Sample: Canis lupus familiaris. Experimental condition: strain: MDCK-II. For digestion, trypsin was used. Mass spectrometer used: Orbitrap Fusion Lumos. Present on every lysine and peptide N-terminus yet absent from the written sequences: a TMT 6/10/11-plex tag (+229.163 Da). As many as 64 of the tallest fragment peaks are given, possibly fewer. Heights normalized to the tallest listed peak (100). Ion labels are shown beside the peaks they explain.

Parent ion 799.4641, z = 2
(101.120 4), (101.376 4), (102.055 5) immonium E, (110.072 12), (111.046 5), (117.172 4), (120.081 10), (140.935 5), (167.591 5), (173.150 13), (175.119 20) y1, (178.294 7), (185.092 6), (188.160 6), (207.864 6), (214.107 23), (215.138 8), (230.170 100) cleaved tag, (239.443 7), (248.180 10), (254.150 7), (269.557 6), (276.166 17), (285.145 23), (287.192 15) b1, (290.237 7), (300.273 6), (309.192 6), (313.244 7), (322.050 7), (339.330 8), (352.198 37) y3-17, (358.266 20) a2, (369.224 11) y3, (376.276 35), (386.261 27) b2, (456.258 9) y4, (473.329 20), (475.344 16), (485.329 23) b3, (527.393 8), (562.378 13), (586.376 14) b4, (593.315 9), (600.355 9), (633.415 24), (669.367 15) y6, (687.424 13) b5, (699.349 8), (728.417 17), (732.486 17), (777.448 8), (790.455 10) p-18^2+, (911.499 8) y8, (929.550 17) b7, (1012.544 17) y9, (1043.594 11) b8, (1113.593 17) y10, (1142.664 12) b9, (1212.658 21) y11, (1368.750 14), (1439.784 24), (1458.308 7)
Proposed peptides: {"GVVTTLENVSPPR": "90%"}
Elemental formula: C67[13C]4H121N18[15N]O22
Calculated monoisotopic mass: 1596.9038 Da
Explained intensity: 48%
Measured neutral mass: 1596.914 Da
Termini: one end was not made by the enzyme
Order taken from the database: L6-E7